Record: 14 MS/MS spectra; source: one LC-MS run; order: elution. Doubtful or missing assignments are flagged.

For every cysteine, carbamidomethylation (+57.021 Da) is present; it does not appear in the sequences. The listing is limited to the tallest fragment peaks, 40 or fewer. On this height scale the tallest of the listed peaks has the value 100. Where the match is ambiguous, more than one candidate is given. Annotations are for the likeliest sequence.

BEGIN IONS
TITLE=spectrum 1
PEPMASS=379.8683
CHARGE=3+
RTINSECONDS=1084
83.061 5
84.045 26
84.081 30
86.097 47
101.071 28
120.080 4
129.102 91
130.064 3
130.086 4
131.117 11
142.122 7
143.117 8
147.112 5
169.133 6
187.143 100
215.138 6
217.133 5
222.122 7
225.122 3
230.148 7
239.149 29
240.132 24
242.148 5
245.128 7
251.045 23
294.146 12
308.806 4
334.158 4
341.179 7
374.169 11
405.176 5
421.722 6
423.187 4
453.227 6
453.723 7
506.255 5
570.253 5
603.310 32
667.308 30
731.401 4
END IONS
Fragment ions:
147.112 y1 +K
294.146 y2 +M(+15.99)
423.187 y3 +E
570.253 y4 +F
667.308 y5 +P
334.158 y5^2
215.138 b2 +TL
129.102 y1-18
130.086 y1-17
230.148 y2-64
405.176 y3-18
506.255 y4-64
603.310 y5-64
731.401 y6-64
453.227 y7-18^2
453.723 y7-17^2
187.143 a2
374.169 int. PFE
84.045 imm. E-18
84.081 imm. K-17
86.097 imm. L/I
101.071 imm. Q
120.080 imm. F
Peptide call: TLQKPFEM(+15.99)K (99%)
Precursor error: -6.1 ppm
Backbone bonds with an ion: 6 of 8
Taxon: Nitrospira moscoviensis
Stretches of unproven order: T1-L2, Q3-K4

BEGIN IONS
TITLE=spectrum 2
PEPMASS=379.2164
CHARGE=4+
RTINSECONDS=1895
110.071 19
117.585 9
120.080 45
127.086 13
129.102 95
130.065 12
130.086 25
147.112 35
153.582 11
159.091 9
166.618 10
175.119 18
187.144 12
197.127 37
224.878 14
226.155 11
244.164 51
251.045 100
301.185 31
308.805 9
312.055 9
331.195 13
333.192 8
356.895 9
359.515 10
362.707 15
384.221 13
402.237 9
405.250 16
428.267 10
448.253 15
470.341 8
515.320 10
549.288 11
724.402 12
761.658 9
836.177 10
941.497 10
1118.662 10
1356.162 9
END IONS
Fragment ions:
147.112 y1 +K
244.164 y2 +P
301.185 y3 +G
448.253 y4 +F
724.402 b6
362.707 b6^2
129.102 y1-18
130.086 y1-17
226.155 y2-18
120.080 imm. F
Peptide call: RPQKVDLQTFGPK (90%)
Precursor error: -3.1 ppm
Backbone bonds with an ion: 5 of 12
Taxon: Nitrospira moscoviensis
Stretches of unproven order: R1-D6, L7-T9

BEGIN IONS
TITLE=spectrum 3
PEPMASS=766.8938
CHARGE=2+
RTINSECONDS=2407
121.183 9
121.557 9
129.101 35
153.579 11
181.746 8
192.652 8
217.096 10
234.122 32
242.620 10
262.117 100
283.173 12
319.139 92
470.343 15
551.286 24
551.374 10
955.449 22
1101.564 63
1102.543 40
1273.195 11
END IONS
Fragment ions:
1101.564 y10
551.286 y10^2
262.117 b2 +NF
319.139 b3 +G
129.101 y1-18
234.122 a2
Peptide call: NFGLPGKGWDEGKK (60%)

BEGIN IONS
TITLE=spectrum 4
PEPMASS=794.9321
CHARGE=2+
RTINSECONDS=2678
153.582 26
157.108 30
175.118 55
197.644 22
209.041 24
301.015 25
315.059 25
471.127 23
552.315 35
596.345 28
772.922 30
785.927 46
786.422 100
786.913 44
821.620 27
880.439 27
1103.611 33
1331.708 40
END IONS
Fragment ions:
175.118 y1 +R
596.345 y6
1103.611 y11
552.315 y11^2
1331.708 y13 +PM
880.439 b8
157.108 y1-18
785.927 p-18^2
786.422 p-17^2
Peptide call: RTPMPPAELPPVAGR (90%)
Precursor error: -3.7 ppm
Backbone bonds with an ion: 5 of 14
Taxon: Nitrospira moscoviensis
Stretches of unproven order: R1-T2, P3-M4, P5-E8, P10-G14

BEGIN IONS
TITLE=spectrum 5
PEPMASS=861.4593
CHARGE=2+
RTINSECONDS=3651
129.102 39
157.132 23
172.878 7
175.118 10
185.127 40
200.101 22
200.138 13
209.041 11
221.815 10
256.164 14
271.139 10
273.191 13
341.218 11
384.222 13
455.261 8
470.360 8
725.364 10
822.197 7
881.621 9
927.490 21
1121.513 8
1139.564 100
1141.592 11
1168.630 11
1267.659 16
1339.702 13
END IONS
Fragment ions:
175.118 y1 +R
927.490 y7
1139.564 y9 +PD
1267.659 y10 +K
185.127 b2 +AL
256.164 b3 +A
384.222 b4 +Q
455.261 b5 +A
725.364 y12-17^2
157.132 a2
200.101 int. AQ
200.138 int. AK
271.139 int. AQA
Peptide call: ALAQAKPDELVTFYR (99%)
Precursor error: -6.3 ppm
Backbone bonds with an ion: 7 of 14
Taxon: Nitrospira moscoviensis
Stretches of unproven order: A1-L2, P7-D8, E9-Y14

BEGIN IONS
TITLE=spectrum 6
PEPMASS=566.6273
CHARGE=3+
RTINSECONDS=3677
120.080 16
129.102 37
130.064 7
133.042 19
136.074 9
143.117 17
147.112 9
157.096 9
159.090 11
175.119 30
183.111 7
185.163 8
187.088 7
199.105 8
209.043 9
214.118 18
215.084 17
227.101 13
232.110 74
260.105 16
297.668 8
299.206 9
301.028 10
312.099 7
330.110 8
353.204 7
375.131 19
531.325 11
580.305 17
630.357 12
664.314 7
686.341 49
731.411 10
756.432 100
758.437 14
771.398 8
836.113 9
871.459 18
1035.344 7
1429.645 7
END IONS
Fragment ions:
175.119 y1 +R
580.305 y11^2
686.341 y13^2 +PD
771.398 y15^2 +GI
157.096 b2 +GV
214.118 b3 +G
129.102 a2
133.042 imm. C(cam)
Peptide call: GVGIPDCIRDGALAAGR (90%)
Precursor error: -4.6 ppm
Backbone bonds with an ion: 5 of 16
Taxon: Nitrospira moscoviensis
Stretches of unproven order: G1-V2, P5-D6, C7-G16

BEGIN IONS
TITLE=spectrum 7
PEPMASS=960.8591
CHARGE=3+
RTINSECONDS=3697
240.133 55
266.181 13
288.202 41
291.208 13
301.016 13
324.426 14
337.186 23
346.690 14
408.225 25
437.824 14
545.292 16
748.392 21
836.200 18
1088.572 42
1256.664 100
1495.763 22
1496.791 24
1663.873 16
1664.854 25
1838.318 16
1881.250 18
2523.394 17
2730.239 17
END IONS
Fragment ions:
288.202 y2 +LR
1088.572 y10
1256.664 y12 +PA
1495.763 y15 +PAA
748.392 y15^2
1663.873 y17 +PA
408.225 y7-18^2
240.133 int. PAA
337.186 int. PAPA
Peptide call: QAVAAKPAAIQPAPAPAAPAPTGAPVYDLR (60%)

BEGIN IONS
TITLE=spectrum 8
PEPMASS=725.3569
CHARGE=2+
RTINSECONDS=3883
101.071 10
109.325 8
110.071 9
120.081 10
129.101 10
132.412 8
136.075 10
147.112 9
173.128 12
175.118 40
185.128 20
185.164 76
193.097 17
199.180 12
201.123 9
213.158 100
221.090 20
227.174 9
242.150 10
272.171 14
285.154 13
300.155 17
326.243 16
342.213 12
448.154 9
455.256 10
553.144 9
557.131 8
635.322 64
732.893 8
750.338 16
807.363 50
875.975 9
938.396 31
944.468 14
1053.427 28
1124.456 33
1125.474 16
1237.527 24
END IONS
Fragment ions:
175.118 y1 +R
635.322 y6
750.338 y7 +D
807.363 y8 +G
938.396 y9 +M
1053.427 y10 +D
1124.456 y11 +A
213.158 b2 +VL
326.243 b3 +L
185.164 a2
185.128 int. LA
199.180 int. LL-28
227.174 int. LL
300.155 int. LAD
101.071 imm. Q
120.081 imm. F
Peptide call: VLLADMGDGGAQFR (99%)
Precursor error: -6.2 ppm
Backbone bonds with an ion: 8 of 13
Taxon: Nitrospira moscoviensis
Stretches of unproven order: V1-L2, G9-F13

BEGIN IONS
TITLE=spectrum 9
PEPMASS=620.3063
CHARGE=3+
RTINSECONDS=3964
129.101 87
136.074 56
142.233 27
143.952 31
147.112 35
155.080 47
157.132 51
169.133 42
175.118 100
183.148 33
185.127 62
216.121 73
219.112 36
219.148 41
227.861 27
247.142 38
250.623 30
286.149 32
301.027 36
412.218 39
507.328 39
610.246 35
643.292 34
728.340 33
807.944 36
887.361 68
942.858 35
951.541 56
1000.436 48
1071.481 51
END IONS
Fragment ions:
175.118 y1 +R
643.292 y5
887.361 y7 +DE
1000.436 y8 +L
1071.481 y9 +A
185.127 b2 +LA
157.132 a2
Peptide call: LAFVATGQALDEEMAHR (90%)
Precursor error: -3.9 ppm
Backbone bonds with an ion: 6 of 16
Taxon: Nitrospira moscoviensis
Stretches of unproven order: L1-A2, F3-Q8, D11-E12, E13-H16

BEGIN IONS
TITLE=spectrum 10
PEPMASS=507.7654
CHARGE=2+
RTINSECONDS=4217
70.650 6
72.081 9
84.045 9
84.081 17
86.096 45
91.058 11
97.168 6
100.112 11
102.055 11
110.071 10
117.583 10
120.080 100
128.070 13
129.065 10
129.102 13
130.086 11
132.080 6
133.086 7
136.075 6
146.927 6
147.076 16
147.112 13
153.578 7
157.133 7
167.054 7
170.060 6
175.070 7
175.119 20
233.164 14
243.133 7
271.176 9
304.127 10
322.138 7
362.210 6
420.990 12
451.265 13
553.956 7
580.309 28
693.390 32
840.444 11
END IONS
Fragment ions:
175.119 y1 +R
451.265 y3 +YL
580.309 y4 +E
693.390 y5 +L
175.070 b2 +SS
322.138 b3 +F
271.176 y2-17
304.127 b3-18
147.076 a2
243.133 int. LE
84.045 imm. E-18
86.096 imm. L/I
102.055 imm. E
120.080 imm. F
136.075 imm. Y
Peptide call: SSFLEYLR (99%)
Precursor error: -1.9 ppm
Backbone bonds with an ion: 5 of 7
Taxon: Nitrospira moscoviensis
Stretches of unproven order: Y6-L7

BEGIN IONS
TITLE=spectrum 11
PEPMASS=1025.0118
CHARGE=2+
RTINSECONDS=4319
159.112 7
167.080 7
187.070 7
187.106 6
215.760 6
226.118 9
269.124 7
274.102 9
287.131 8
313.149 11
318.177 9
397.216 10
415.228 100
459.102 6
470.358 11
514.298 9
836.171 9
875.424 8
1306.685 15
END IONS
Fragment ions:
318.177 y3 +GNK
415.228 y4 +P
514.298 y5 +V
1306.685 y12
187.106 b2 +SV
397.216 y4-18
226.118 b3-18
159.112 a2
187.070 int. GE
269.124 int. PGN
274.102 int. GES
313.149 int. PTN
Peptide call: SVGESPSVGPTNFYLVPGNK (90%)
Precursor error: -6.1 ppm
Backbone bonds with an ion: 5 of 19
Taxon: Nitrospira moscoviensis
Stretches of unproven order: S1-V2, G3-V8, G9-L15, G18-K20

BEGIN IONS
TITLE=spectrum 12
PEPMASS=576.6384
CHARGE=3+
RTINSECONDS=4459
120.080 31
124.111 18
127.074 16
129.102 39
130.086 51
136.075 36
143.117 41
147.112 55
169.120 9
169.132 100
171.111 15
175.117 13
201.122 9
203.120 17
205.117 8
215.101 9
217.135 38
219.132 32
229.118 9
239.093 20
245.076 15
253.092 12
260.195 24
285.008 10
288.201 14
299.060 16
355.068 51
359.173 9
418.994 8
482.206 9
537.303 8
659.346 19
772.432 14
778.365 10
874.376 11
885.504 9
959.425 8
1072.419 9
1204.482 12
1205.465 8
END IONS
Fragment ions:
175.117 y1 +R
288.201 y2 +L
659.346 y5 +NQE
772.432 y6 +L
885.504 y7 +L
359.173 b3 +VMQ
203.120 a2
Peptide call: VMQQQIDLLNQELR (90%)
Precursor error: -5.9 ppm
Backbone bonds with an ion: 6 of 13
Taxon: Nitrospira moscoviensis
Stretches of unproven order: V1-Q3, Q4-D7, N10-E12

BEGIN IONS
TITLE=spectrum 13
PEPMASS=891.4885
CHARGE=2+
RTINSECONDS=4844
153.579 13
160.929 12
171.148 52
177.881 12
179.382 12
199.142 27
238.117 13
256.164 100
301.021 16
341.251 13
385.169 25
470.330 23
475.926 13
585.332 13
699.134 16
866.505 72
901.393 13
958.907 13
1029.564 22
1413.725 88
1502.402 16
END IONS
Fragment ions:
585.332 y5
866.505 y8 +PAL
1029.564 y9 +Y
1413.725 y13
199.142 b2 +VV
256.164 b3 +G
171.148 a2
385.169 int. PSAE
Peptide call: VVGLPSAEYPALPAIER (90%)
Precursor error: -5.5 ppm
Backbone bonds with an ion: 6 of 16
Taxon: Nitrospira moscoviensis
Stretches of unproven order: P5-E8, P10-L12, P13-R17

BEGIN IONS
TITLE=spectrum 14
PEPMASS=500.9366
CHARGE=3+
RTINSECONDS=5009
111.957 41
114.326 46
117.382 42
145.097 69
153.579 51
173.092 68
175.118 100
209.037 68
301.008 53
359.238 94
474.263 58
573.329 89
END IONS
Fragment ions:
175.118 y1 +R
359.238 y3 +AL
474.263 y4 +D
573.329 y5 +V
173.092 b2 +AT
145.097 a2
Peptide call: ATAADLGQTVVDALR (90%)
Precursor error: -4.3 ppm
Backbone bonds with an ion: 5 of 14
Taxon: Nitrospira moscoviensis
Stretches of unproven order: A1-T2, A3-V10, A13-L14

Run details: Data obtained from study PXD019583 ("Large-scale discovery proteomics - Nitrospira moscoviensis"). Organism: Nitrospira moscoviensis. Conditions of this sample: run type: fraction series; strain: M-1; genome: NZ_CP011801.1; material: cells; medium: NOB mineral salts medium with nitrite; setting: membrane bioreactor, steady state; extract: soluble protein fraction, high pH reversed-phase fractionated; fraction: high pH fraction 5. The proteins were cleaved with trypsin. Instrument used: Q Exactive.